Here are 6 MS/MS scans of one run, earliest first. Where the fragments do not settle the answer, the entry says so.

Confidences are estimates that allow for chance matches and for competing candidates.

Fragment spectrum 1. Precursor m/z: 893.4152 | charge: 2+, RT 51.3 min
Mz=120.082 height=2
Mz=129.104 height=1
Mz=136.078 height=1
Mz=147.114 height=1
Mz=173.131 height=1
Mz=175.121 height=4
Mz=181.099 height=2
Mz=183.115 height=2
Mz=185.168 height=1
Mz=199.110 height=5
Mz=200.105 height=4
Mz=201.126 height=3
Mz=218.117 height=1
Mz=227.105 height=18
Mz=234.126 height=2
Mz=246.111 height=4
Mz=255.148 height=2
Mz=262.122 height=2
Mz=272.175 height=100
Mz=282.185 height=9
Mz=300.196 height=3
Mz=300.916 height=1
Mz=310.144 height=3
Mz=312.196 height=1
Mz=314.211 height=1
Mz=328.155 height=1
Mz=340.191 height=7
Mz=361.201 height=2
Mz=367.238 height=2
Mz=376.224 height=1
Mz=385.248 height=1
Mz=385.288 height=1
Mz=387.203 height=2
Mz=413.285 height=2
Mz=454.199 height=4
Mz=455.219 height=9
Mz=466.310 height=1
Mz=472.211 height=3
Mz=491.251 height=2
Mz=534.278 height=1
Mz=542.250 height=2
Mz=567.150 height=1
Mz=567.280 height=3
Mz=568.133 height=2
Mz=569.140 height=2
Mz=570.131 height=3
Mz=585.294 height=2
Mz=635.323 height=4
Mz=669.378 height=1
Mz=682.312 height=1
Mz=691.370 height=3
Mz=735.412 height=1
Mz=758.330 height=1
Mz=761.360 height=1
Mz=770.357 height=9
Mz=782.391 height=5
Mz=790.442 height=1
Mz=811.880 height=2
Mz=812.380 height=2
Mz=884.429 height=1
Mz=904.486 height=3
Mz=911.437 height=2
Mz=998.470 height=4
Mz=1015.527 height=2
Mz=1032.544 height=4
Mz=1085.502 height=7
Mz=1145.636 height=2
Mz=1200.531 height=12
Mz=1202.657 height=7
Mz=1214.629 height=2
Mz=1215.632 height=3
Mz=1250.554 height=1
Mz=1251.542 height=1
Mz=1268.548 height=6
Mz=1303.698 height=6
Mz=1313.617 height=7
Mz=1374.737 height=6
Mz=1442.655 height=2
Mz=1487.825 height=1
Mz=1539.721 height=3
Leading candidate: SGTPEIDSSEFTFDPR picked at isotope +1
Probability correct: 99%
Competing matches: none found
Molecular formula: C77H113N19O30
Monoisotopic mass: 1783.7901 Da
Peak identities: 175.121 [y1 +R], 272.175 [y2 +P], 387.203 [y3 +D], 534.278 [y4 +F], 635.323 [y5 +T], 782.391 [y6 +F], 911.437 [y7 +E], 998.470 [y8 +S], 1085.502 [y9 +S], 1200.531 [y10 +D], 1313.617 [y11 +I], 1442.655 [y12 +E], 1539.721 [y13 +P], 770.357 [y13^2+], 246.111 [b3 +SGT], 472.211 [b5 +PE], 585.294 [b6 +I], 1251.542 [b12], 255.148 [y2-NH3], 761.360 [y13-H2O^2+], 811.880 [y14-H2O^2+], 812.380 [y14-NH3^2+], 454.199 [b5-H2O], 567.280 [b6-H2O], 682.312 [b7-H2O], 218.117 [a3], 181.099 [int(TP-H2O)], 199.110 [int(TP)], 227.105 [int(PE)], 310.144 [int(TPE-H2O)], 328.155 [int(TPE)], 340.191 [int(PEI)], 455.219 [int(PEID)], 542.250 [int(PEIDS)], 120.082 [imm F]

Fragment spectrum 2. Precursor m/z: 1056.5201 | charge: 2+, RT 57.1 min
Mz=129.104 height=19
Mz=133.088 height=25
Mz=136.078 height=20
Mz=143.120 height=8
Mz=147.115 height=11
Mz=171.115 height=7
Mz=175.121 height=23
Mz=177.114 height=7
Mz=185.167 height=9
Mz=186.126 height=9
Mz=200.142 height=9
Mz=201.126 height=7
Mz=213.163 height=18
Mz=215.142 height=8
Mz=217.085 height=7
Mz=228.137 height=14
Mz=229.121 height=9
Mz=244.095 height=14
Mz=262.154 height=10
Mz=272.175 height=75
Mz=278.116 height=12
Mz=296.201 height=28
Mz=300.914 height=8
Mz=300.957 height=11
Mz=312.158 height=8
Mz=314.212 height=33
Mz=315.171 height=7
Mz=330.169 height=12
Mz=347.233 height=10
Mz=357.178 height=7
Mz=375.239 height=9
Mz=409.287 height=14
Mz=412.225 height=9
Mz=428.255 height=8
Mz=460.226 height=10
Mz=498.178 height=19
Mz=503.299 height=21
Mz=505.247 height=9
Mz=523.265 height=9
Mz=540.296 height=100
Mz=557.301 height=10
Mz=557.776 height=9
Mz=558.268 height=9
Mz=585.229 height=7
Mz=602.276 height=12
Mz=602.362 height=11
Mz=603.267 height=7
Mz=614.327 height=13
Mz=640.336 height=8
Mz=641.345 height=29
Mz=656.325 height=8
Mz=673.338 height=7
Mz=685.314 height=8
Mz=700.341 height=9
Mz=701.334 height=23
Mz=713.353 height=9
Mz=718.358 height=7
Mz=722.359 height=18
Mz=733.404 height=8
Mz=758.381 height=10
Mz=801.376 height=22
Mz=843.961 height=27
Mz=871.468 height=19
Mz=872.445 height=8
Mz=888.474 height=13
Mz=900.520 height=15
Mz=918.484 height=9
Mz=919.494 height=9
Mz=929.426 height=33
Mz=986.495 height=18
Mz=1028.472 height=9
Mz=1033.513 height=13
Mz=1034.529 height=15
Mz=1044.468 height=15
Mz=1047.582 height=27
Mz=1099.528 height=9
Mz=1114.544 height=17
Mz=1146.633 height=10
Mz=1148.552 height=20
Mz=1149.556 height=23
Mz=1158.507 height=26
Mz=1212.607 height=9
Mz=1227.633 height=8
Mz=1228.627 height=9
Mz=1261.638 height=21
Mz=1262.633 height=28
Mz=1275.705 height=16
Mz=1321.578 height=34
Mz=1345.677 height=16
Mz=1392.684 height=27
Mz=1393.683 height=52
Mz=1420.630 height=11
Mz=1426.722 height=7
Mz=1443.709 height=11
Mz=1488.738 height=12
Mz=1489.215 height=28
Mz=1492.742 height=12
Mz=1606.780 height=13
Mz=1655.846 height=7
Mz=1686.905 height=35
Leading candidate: GLGNYNVMLDDNAMVQLSR picked at isotope +2
Probability correct: 95%
Competing matches: none found
Molecular formula: C88H144N26O30S2
Monoisotopic mass: 2108.9983 Da
Peak identities: 175.121 [y1 +R], 262.154 [y2 +S], 375.239 [y3 +L], 503.299 [y4 +Q], 602.362 [y5 +V], 733.404 [y6 +M], 918.484 [y8 +NA], 1033.513 [y9 +D], 1148.552 [y10 +D], 1261.638 [y11 +L], 1392.684 [y12 +M], 171.115 [b2 +GL], 228.137 [b3 +G], 505.247 [b5 +NY], 718.358 [b7 +NV], 700.341 [b7-H2O], 701.334 [b7-NH3], 143.120 [a2], 200.142 [a3], 136.078 [imm Y], 919.494 [y8 M+1], 1149.556 [y10 M+1], 1262.633 [y11 M+1], 1393.683 [y12 M+1]

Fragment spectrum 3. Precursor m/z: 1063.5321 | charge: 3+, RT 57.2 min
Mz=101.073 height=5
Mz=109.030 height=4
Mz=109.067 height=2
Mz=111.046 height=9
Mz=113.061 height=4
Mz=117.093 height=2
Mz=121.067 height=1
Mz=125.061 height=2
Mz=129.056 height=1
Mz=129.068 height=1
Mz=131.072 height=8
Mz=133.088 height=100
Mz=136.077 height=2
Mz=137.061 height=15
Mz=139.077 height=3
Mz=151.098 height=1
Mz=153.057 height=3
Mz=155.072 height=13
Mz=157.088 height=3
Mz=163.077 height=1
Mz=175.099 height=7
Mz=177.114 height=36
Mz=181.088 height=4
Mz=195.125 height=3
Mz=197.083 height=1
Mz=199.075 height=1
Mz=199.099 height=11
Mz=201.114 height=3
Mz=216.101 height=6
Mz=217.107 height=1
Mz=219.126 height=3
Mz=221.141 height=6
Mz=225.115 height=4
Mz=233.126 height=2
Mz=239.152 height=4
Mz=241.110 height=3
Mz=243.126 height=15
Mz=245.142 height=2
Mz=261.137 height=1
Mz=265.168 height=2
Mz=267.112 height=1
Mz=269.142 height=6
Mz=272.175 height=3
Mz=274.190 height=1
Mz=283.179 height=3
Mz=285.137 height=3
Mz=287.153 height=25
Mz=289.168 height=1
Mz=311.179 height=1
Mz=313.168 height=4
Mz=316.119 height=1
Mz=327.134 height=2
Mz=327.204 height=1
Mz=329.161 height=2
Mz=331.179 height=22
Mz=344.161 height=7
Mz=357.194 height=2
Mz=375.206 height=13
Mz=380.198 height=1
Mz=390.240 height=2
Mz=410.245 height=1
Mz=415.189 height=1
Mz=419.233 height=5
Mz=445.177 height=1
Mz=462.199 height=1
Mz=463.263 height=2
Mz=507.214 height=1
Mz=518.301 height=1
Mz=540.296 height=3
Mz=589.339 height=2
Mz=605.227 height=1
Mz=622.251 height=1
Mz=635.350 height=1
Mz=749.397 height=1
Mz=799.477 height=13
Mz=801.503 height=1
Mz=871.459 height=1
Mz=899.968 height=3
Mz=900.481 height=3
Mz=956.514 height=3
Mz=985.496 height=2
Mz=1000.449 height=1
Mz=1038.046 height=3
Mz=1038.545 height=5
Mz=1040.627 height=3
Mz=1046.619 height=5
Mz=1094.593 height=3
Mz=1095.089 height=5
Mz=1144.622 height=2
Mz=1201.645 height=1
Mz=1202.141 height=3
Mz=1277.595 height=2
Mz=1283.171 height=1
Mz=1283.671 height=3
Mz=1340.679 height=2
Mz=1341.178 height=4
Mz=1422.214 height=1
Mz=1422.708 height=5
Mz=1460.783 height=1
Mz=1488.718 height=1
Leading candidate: TNQYDYDVLYLGSGHGTFDGAIPLAQSGVK picked at isotope +2
Probability correct: 90%
Competing matches: none found
Molecular formula: C143H212N36O47
Monoisotopic mass: 3185.5306 Da
Peak identities: 390.240 [y4], 518.301 [y5 +Q], 589.339 [y6 +A], 799.477 [y8 +PL], 1040.627 [y11 +GAI], 1460.783 [y15], 871.459 [y18^2+ +SGH], 899.968 [y19^2+ +G], 956.514 [y20^2+ +L], 1038.046 [y21^2+ +Y], 1094.593 [y22^2+ +L], 1201.645 [y24^2+ +DV], 1283.171 [y25^2+ +Y], 1340.679 [y26^2+ +D], 1422.214 [y27^2+ +Y], 216.101 [b2 +TN], 344.161 [b3 +Q], 622.251 [b5 +YD], 199.075 [b2-NH3], 327.134 [b3-NH3], 605.227 [b5-NH3], 101.073 [imm Q], 136.077 [imm Y], 1038.545 [y21^2+ M+1], 1095.089 [y22^2+ M+1], 1202.141 [y24^2+ M+1], 1283.671 [y25^2+ M+1], 1341.178 [y26^2+ M+1], 1422.708 [y27^2+ M+1]

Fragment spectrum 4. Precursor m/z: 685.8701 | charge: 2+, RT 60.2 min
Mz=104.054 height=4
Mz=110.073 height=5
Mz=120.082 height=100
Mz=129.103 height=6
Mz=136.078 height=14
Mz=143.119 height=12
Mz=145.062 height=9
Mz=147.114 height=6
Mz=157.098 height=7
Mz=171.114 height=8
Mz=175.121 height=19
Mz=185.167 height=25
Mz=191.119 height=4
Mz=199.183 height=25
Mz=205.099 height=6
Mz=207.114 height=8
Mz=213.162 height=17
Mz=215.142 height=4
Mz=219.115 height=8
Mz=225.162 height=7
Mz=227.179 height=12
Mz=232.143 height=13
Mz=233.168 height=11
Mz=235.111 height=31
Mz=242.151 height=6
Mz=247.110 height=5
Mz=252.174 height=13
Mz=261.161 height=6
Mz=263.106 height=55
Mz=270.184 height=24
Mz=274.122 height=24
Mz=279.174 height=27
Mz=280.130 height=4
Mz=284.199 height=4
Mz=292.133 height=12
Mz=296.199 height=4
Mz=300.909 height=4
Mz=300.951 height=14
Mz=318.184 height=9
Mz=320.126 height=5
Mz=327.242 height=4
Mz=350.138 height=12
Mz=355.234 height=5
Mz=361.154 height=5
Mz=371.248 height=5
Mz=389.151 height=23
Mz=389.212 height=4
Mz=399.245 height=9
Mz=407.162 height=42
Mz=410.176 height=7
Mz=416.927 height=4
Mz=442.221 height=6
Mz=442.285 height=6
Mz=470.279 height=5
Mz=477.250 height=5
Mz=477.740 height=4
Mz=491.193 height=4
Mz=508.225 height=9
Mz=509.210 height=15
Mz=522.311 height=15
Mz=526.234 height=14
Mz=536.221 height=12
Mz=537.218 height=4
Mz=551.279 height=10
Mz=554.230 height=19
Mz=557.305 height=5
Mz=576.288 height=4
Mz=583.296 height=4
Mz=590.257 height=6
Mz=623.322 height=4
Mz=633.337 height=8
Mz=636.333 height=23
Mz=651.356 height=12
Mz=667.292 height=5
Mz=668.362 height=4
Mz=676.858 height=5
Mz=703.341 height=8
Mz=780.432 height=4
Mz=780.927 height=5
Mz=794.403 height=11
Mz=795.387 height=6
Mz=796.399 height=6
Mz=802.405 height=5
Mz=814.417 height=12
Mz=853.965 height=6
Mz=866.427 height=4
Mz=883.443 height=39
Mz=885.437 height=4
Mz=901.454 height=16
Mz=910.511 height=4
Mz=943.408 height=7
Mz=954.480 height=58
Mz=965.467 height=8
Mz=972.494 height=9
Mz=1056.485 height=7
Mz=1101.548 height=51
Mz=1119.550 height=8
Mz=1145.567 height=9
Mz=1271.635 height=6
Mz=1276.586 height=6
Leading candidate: unassigned

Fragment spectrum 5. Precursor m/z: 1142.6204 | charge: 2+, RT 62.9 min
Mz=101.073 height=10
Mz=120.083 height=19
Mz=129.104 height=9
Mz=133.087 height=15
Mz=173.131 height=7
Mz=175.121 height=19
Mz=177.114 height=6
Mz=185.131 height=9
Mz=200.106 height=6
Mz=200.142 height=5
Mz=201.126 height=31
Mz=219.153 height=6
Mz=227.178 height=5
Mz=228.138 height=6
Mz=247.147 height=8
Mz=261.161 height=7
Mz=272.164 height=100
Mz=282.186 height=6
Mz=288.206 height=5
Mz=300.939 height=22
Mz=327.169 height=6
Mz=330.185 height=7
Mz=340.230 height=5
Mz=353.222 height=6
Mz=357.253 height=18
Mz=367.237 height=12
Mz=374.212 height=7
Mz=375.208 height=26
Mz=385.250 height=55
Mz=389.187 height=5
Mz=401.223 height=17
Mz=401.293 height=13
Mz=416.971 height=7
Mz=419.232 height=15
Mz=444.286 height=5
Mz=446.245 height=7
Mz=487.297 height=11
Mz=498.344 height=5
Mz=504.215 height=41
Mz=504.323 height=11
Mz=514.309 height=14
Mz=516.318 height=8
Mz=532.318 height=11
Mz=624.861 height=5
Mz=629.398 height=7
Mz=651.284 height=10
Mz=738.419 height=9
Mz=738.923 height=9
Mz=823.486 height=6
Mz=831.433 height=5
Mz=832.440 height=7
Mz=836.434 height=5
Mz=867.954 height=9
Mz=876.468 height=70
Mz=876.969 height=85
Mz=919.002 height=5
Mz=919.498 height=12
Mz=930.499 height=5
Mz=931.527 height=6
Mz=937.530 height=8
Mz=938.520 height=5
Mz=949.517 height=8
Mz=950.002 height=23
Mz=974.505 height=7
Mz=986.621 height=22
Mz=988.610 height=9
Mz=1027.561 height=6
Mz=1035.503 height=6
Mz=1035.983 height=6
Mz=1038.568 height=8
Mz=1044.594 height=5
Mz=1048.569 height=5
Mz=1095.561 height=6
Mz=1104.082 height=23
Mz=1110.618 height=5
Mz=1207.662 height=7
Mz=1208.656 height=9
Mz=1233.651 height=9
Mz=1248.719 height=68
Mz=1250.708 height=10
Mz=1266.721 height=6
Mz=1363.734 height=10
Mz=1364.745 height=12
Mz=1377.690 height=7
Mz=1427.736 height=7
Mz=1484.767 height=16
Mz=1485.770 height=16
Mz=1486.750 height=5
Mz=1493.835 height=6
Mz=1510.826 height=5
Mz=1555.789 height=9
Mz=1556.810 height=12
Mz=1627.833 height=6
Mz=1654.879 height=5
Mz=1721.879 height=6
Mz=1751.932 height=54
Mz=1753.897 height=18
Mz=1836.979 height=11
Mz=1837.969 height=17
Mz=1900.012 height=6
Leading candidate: SIALFPGSFDPLTNGHLDIIR picked at isotope +1
Probability correct: 99%
Competing matches: none found
Molecular formula: C105H163N27O30
Monoisotopic mass: 2282.2059 Da
Source protein: Phosphopantetheine adenylyltransferase (coaD, A0A9Q3XTX6)
Peak identities: 175.121 [y1 +R], 288.206 [y2 +I], 401.293 [y3 +I], 516.318 [y4 +D], 629.398 [y5 +L], 823.486 [y7 +GH], 937.530 [y8 +N], 1038.568 [y9 +T], 1248.719 [y11 +PL], 624.861 [y11^2+], 1363.734 [y12 +D], 1510.826 [y13 +F], 1654.879 [y15 +GS], 1751.932 [y16 +P], 876.468 [y16^2+], 950.002 [y17^2+ +F], 201.126 [b2 +SI], 272.164 [b3 +A], 385.250 [b4 +L], 532.318 [b5 +F], 867.954 [y16-NH3^2+], 367.237 [b4-H2O], 514.309 [b5-H2O], 173.131 [a2], 357.253 [a4], 504.323 [a5], 185.131 [int(IA)], 227.178 [int(II)], 261.161 [int(LF)], 389.187 [int(FPGS)], 504.215 [int(PGSFD)], 120.083 [imm F], 876.969 [y16^2+ M+1], 1364.745 [y12 M+1]

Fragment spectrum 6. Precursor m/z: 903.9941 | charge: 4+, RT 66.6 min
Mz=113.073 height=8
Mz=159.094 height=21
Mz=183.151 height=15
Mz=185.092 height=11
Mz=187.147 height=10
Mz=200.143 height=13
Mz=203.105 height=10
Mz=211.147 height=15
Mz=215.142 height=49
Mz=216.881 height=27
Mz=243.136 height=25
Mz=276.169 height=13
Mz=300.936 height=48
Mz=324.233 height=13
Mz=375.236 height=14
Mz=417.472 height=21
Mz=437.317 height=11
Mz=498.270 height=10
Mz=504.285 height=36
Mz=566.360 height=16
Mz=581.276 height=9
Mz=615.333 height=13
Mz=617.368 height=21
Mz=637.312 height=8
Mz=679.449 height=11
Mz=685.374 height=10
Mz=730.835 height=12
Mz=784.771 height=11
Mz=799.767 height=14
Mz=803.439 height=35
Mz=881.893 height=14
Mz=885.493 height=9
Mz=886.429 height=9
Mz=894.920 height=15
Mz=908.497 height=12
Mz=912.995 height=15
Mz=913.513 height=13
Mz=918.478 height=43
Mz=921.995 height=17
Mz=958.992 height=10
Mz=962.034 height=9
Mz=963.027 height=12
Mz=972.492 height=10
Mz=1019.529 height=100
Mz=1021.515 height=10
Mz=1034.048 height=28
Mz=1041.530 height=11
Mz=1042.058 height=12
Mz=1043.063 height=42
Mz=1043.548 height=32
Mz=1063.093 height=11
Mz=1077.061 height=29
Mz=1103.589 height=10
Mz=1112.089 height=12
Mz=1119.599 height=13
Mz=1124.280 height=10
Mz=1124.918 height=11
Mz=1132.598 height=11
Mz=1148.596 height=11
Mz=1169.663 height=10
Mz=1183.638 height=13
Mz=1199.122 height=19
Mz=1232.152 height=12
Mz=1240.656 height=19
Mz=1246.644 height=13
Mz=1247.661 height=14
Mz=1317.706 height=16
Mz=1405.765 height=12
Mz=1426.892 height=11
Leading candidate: ELPLLLPHATELRPSGSGESPLANLTDWLEVTR picked at isotope +1
Probability correct: 90%
Competing matches: none found
Molecular formula: C161H259N43O51
Monoisotopic mass: 3610.8995 Da
Peak identities: 276.169 [y2 +TR], 375.236 [y3 +V], 504.285 [y4 +E], 617.368 [y5 +L], 803.439 [y6 +W], 918.478 [y7 +D], 1019.529 [y8 +T], 1132.598 [y9 +L], 1246.644 [y10 +N], 1317.706 [y11 +A], 243.136 [b2 +EL], 566.360 [b5 +PLL], 679.449 [b6 +L], 1043.063 [b20^2+], 1183.638 [b23^2+ +PLA], 1240.656 [b24^2+ +N], 1034.048 [b20-H2O^2+], 1232.152 [b24-NH3^2+], 215.142 [a2], 183.151 [int(LP-CO)], 185.092 [int(PS)], 211.147 [int(LP)], 324.233 [int(LPL)], 437.317 [int(LPLL)], 159.094 [imm W]

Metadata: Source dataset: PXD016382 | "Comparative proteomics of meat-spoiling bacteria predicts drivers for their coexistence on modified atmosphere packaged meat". The proteins were cleaved with trypsin. The spectra come from Q Exactive HF-X, and fragmentation was by HCD.